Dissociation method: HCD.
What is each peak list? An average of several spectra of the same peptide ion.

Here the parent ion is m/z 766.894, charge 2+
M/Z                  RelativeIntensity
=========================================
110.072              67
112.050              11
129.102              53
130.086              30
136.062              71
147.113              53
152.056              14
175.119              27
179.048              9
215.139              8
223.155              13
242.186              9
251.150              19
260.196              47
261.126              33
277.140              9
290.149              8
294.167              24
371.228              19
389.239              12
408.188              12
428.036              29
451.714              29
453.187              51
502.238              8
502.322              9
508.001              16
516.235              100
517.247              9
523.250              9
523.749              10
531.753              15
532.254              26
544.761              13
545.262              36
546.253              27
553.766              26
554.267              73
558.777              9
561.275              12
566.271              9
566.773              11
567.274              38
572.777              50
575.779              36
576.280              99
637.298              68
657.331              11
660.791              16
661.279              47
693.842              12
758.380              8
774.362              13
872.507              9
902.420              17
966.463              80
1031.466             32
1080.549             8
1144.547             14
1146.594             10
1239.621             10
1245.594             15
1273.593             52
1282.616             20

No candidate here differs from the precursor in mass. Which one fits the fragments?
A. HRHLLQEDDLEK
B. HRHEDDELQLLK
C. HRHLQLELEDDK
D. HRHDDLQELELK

HRHDDLQELELK (D).

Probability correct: 99%
Assigned peaks:
mz,ion
110.07,immonium H
129.10,y1-H2O
130.09,y1-NH3
147.11,y1
242.19,y2-H2O
260.20,y2
277.14,b2-NH3
294.17,b2
371.23,y3-H2O
389.24,y3
451.71,b7^2
502.32,y4
516.24,b8^2
546.25,b4
572.78,b9^2
637.30,b10^2
661.28,b5
693.84,b11^2
758.38,p-NH3^2
774.36,b6
872.51,y7
902.42,b7
1031.47,b8
1144.55,b9
1239.62,y10
1245.59,a10
1273.59,b10